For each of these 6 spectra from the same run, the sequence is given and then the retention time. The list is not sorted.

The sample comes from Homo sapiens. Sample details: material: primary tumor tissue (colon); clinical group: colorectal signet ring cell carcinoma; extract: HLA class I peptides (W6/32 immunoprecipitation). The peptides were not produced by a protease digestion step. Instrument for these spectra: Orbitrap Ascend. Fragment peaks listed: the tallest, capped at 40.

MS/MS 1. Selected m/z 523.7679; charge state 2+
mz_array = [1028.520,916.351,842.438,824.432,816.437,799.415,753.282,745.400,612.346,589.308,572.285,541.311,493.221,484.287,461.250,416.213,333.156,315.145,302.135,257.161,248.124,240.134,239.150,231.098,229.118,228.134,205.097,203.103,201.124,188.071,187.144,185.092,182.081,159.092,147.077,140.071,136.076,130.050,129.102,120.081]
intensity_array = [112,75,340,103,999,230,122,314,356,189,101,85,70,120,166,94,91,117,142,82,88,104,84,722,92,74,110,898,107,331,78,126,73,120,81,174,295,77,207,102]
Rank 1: TEAGVQKQW (prob. 99%)
Annotation:
  816.437 y7
  203.103 a2
  231.098 b2
  842.438 b8
  745.400 y6
  799.415 y7-17
  589.308 y4
  461.250 y3
  302.135 b3
  159.092 imm(W)
  484.287 int. VQKQ
  315.145 y2-18
  205.097 y1
  824.432 b8-18
  572.285 y4-17
  333.156 y2
  257.161 int. QK
  228.134 int. VQ
Elution time: 38.7 minutes

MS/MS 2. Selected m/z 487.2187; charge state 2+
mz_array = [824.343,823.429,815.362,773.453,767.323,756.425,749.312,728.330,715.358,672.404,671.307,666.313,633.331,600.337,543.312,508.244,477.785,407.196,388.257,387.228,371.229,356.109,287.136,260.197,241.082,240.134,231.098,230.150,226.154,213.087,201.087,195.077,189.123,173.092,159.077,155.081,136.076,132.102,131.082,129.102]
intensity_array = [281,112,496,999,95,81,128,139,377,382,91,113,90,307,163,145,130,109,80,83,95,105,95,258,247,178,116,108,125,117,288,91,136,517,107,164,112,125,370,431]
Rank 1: SASGYTKEM (prob. 99%)
Annotation:
  815.362 y7
  131.082 a2
  508.244 y4
  728.330 y6
  136.076 imm(Y)
  407.196 y3
  159.077 b2
  671.307 y5
Elution time: 28.8 minutes

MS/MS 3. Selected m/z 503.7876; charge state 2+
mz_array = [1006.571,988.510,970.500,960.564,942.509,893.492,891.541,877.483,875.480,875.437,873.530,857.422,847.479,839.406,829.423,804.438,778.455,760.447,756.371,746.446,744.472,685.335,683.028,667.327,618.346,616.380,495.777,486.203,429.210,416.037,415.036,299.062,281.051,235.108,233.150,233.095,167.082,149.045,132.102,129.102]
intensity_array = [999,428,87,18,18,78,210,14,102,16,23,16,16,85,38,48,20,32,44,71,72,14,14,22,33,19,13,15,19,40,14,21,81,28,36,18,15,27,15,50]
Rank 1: DFKRKEAL (prob. 99%)
Annotation:
  1006.571 p
  891.541 y7
  875.480 b7
  744.472 y6
  804.438 b6
  235.108 a2
  873.530 y7-18
  616.380 y5
  847.479 a7
  132.102 y1
Elution time: 25.3 minutes

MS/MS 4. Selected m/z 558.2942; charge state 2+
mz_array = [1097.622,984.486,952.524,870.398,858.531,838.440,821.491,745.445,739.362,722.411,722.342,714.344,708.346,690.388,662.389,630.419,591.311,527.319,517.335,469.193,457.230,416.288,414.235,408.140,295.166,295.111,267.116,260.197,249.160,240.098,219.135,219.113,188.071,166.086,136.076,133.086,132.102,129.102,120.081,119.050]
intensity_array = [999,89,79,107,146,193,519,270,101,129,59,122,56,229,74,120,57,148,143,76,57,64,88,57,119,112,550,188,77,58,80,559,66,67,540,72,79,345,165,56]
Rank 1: YMVDKALYL (prob. 90%); or FM(+15.99)VDKAIYL (prob. 5%)
More than one peptide fits the precursor and some of the fragments.
Annotation (first sequence):
  267.116 a2
  136.076 imm(Y)
  821.491 y7
  722.411 y6
  295.166 y2
  295.111 b2
  984.486 b8
  414.235 int. VDKA
  952.524 y8
  132.102 y1
  708.346 b6
Likely co-fragmented peptide: QEIDLTGVKL, 2+, precursor 558.32. Ions: y2 260.197, y4 416.288, y5 517.335, y6 630.419, y7 745.445, y8 858.531
Elution time: 87.5 minutes

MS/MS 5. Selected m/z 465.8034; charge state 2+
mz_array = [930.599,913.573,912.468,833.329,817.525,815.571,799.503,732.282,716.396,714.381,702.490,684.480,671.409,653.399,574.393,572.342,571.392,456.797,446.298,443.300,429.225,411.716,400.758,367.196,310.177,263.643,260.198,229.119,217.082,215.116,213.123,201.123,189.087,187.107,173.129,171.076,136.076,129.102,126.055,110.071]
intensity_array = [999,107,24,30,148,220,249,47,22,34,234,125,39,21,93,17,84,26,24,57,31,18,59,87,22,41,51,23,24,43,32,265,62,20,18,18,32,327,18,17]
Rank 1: DIKKSVKL (prob. 99%)
Annotation:
  930.599 p
  201.123 a2
  799.503 b7
  702.490 y6
  815.571 y7
  684.480 y6-18
  574.393 y5
  443.300 int. KKSV
  260.198 y2
  671.409 b6
  456.797 p-18^2
  446.298 y4
  229.119 b2
  653.399 b6-18
  572.342 b5
Elution time: 32.0 minutes

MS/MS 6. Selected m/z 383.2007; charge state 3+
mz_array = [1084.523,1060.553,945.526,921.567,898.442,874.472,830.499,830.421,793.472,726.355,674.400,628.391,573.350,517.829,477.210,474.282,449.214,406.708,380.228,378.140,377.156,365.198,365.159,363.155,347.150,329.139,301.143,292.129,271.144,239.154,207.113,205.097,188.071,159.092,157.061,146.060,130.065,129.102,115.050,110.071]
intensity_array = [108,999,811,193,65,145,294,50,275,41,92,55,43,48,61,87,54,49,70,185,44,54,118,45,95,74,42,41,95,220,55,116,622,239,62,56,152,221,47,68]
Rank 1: SDDRTVRIW (prob. 99%)
Annotation:
  1060.553 y8
  945.526 y7
  830.499 y6
  159.092 imm(W)
  205.097 y1
  674.400 y5
  474.282 y3
  406.708 b7-18^2
  573.350 y4
Elution time: 61.4 minutes